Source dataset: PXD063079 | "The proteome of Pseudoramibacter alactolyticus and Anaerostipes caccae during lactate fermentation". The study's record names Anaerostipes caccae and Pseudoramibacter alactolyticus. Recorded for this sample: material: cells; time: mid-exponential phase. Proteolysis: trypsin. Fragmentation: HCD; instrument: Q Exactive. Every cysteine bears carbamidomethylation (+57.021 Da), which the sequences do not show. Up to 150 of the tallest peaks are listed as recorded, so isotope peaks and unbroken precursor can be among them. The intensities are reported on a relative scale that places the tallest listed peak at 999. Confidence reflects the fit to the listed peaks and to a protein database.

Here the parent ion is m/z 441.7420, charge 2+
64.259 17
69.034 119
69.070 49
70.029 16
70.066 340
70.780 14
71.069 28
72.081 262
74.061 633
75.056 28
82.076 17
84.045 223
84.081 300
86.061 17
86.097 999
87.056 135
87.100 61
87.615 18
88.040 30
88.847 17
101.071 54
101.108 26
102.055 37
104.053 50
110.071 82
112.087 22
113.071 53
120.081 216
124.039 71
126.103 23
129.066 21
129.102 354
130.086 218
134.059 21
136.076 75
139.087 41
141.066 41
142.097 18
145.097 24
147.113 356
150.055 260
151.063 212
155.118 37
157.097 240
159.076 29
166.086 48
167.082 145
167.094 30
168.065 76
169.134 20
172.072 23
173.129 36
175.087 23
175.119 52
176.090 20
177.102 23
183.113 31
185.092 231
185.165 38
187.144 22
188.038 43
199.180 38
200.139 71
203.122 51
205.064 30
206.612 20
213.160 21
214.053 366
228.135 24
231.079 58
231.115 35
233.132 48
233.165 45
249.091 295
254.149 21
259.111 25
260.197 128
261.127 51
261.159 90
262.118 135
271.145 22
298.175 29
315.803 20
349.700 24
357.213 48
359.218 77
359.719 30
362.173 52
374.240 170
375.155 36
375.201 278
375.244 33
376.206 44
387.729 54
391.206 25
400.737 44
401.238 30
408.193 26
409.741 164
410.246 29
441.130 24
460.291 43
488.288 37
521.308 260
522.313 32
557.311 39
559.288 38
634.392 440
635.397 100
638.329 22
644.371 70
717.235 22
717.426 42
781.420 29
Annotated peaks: y1+ +K at 147.113 | y2+ +I at 260.197 | y3+ +N at 374.240 | y4+ +F at 521.308 | y4++ at 261.159 | y5+ +L at 634.392 | y6+ +M[Oxidation] at 781.420 | b2+ +TM[Oxidation] at 249.091 | b3+ +L at 362.173 | y1-H2O+ at 129.102 | y1-NH3+ at 130.086 | y3-NH3+ at 357.213 | y6-CH4SO+ at 717.426 | b2-CH4SO+ at 185.092 | b2-H2O+ at 231.079 | b3-CH4SO+ at 298.175 | b5-CH4SO+ at 559.288 | a1+ at 74.061 | p-CH4SO++ at 409.741 | int LFN at 375.201 | int M[Oxidation]LF at 408.193 | int LFNI at 488.288 | immonium K-NH3 at 84.081 | immonium L/I at 86.097 | immonium N at 87.056 | immonium K at 101.108 | immonium M at 104.053 | immonium F at 120.081 | immonium L/I isotope at 87.100 | y3+ isotope at 375.244 | int LFN isotope at 376.206 | p-CH4SO++ isotope at 410.246 | y4+ isotope at 522.313 | y5+ isotope at 635.397
Best match: TM[Oxidation]LFNIK
ID confidence: very strong
Chemical formula: C40H67N9O11S | Theoretical neutral mass: 881.4681 Da | Mass error: +1.6 ppm | Intensity explained: 56% | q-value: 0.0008 | Measured neutral mass: 881.469 Da | Residues whose order the peaks leave open: none